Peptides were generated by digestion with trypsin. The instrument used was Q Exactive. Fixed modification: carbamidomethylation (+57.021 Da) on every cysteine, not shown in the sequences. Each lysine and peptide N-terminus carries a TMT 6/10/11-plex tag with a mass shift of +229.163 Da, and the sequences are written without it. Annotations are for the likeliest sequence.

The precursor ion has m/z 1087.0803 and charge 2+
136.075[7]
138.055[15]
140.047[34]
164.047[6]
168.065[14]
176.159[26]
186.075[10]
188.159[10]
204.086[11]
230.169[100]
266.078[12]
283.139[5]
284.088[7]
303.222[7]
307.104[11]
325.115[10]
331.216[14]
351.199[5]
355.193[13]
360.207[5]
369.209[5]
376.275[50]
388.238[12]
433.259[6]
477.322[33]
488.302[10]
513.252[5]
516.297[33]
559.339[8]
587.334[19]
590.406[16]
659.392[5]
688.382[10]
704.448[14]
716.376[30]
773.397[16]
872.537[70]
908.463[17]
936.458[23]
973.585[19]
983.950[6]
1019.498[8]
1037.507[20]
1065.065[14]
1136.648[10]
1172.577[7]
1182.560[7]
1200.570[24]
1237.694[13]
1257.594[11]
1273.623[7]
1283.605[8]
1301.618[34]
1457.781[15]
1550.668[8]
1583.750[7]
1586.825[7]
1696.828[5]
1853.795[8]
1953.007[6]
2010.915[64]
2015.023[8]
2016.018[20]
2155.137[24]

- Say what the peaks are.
  imm. Y at 136.075, cleaved tag at 230.169, internal PAN at 283.139, a1 at 303.222, b1 at 331.216, y1 at 376.275, b2 at 388.238, y2 at 477.322, a3 at 488.302, b3 at 516.297, a4 at 559.339, b4 at 587.334, y3 at 590.406, a5 at 688.382, y4 at 704.448, b5 at 716.376, b6 at 773.397, y6 at 872.537, a7 at 908.463, b7 at 936.458, y7 at 973.585, b8-18 at 1019.498, b8 at 1037.507, y8 at 1136.648, a9 at 1172.577, b9-18 at 1182.560, b9 at 1200.570, y9 at 1237.694, a10 at 1273.623, b10-18 at 1283.605, b10 at 1301.618, y11 at 1457.781, b13 at 1583.750, y12 at 1586.825, b14 at 1696.828

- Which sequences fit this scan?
  TGQAEGYTYTPANLTK - 99%